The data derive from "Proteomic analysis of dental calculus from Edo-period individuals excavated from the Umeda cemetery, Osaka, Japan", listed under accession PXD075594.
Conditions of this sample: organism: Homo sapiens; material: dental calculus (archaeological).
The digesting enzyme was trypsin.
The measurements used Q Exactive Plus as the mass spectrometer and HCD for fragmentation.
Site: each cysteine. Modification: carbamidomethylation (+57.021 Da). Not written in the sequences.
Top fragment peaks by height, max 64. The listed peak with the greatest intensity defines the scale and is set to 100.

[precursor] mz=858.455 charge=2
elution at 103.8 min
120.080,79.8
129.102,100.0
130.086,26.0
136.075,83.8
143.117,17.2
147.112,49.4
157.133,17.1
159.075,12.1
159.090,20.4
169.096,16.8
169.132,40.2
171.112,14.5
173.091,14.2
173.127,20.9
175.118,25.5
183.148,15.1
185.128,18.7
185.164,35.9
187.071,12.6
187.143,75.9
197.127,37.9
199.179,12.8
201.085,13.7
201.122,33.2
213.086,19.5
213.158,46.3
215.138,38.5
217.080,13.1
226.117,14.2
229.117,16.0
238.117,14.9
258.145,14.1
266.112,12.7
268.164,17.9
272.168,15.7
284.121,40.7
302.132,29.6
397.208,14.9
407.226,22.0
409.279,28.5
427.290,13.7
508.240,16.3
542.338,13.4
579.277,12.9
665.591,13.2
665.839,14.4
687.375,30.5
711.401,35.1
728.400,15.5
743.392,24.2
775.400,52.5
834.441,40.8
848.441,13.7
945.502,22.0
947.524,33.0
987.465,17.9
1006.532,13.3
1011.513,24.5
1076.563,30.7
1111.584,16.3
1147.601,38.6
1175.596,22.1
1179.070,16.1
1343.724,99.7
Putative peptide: ETAAPVAELFGTGVTPR
Match confidence: 99%
Modifications: none | Elemental formula: C76H122N20O25 | Monoisotopic mass: 1714.8890 Da | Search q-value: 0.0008 | Measured neutral mass: 1714.895 Da | Residues the ladder does not order: E1-T2, P5-V6, G11-T15
Annotation:
y13+ 1343.724
F immonium 120.080
y8+ 834.441
b3-H2O+ 284.121
y11+ 1147.601
y9+ 947.524
y10+ 1076.563
y7+ 687.375
b3+ 302.132
y1+ 175.118
b10-H2O+ 1011.513
y15++ 743.392
b2-H2O+ 213.086
APV internal 268.164
y2+ 272.168
PVAE internal 397.208
TGV internal 258.145